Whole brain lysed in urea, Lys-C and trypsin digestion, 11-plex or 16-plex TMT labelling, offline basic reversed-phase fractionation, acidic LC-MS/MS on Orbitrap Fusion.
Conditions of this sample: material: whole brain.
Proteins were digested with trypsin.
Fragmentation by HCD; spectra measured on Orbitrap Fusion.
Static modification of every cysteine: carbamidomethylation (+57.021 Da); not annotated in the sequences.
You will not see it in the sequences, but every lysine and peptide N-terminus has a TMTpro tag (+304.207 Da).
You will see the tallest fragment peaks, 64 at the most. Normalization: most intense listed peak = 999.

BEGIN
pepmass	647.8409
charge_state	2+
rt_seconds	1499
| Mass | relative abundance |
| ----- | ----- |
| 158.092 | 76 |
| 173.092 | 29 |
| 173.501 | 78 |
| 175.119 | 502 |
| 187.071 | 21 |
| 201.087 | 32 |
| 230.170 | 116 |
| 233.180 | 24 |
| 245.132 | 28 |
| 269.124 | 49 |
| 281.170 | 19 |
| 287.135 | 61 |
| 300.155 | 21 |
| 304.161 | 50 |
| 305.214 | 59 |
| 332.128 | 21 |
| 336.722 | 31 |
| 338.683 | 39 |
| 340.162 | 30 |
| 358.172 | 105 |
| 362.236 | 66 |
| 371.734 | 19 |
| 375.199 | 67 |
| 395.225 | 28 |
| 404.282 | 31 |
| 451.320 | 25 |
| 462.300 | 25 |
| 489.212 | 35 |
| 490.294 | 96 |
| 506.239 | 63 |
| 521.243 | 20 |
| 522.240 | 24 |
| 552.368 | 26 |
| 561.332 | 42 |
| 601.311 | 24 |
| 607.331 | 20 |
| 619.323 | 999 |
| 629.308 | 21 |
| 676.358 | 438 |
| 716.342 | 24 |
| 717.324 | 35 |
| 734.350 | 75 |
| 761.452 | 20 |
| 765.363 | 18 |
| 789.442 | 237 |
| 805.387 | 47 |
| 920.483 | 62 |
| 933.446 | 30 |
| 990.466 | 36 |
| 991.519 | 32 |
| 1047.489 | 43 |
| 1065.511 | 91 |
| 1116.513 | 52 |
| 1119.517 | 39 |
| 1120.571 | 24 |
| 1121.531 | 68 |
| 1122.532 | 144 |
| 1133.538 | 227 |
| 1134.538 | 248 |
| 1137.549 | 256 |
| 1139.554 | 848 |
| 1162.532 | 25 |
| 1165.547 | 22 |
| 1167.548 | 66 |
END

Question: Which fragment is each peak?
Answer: 175.119 y1 +R, 304.161 y2 +E, 375.199 y3 +A, 506.239 y4 +M, 619.323 y5 +L, 734.350 y6 +D, 805.387 y7 +A, 933.446 y8 +Q, 362.236 b1 +G, 490.294 b2 +Q, 561.332 b3 +A, 676.358 b4 +D, 789.442 b5 +L, 920.483 b6 +M, 991.519 b7 +A, 1120.571 b8 +E, 158.092 y1-NH3, 287.135 y2-NH3, 358.172 y3-NH3, 489.212 y4-NH3, 601.311 y5-H2O, 716.342 y6-H2O, 717.324 y6-NH3, 462.300 a2, 761.452 a5, 173.092 internal-AE-CO, 187.071 internal-AD, 201.087 internal-AE, 245.132 internal-LM, 300.155 internal-ADL, 332.128 internal-MAE, 305.214 cleaved tag

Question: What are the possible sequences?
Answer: GQADLMAER
Match confidence: very high
Competing matches: none found

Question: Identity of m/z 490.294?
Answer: m/z 490.294 is labelled b2, which refers to the first 2 residues (GQ), charge 1+.

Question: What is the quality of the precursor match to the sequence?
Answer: Against the calculated m/z of 647.8409, the error is +0.1 ppm.